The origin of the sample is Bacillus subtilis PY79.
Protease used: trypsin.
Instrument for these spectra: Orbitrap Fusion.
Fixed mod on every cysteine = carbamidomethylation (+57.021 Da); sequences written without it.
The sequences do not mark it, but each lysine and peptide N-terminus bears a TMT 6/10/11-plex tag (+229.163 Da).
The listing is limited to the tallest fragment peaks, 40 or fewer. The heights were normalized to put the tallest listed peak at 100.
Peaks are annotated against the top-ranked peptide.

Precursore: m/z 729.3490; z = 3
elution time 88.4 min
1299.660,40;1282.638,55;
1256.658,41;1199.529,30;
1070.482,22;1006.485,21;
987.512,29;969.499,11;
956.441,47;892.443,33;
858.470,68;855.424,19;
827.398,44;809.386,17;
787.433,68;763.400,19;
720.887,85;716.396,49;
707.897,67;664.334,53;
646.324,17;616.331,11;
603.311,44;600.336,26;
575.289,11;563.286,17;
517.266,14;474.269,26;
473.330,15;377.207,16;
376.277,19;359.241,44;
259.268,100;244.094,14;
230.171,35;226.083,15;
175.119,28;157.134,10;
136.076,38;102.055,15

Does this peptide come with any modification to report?
Yes. Modification(s): oxidation on M1.

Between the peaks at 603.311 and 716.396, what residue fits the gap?
Observed difference: 113.085. Matching residue: leucine or isoleucine (L/I). Residue mass: 113.084.

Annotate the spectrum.
102.055  imm(E)
136.076  imm(Y)
175.119  y(1)
226.083  internal-EN-H2O
230.171  whole tag
244.094  internal-EN
359.241  y(3)
377.207  b(1)
474.269  y(4)
563.286  b(2)
600.336  b(3)-CH4SO
603.311  y(5)
646.324  b(3)-H2O
664.334  b(3)
716.396  y(6)
763.400  b(4)-CH4SO
787.433  y(7)
809.386  b(4)-H2O
827.398  b(4)
858.470  y(8)
892.443  b(5)-CH4SO
956.441  b(5)
969.499  y(9)-H2O
987.512  y(9)
1006.485  b(6)-CH4SO
1070.482  b(6)
1199.529  b(7)

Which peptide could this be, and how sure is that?
M[Oxidation]WTYENEEAAIEDALR
Certainty: 99%

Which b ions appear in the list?
b1, b2, b3, b4, b5, b6 and b7.

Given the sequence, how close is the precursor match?
Theoretical m/z = 729.3473, thus error = +2.3 ppm.

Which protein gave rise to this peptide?
Leucine dehydrogenase (yqiT, P54531), residues 45 to 60.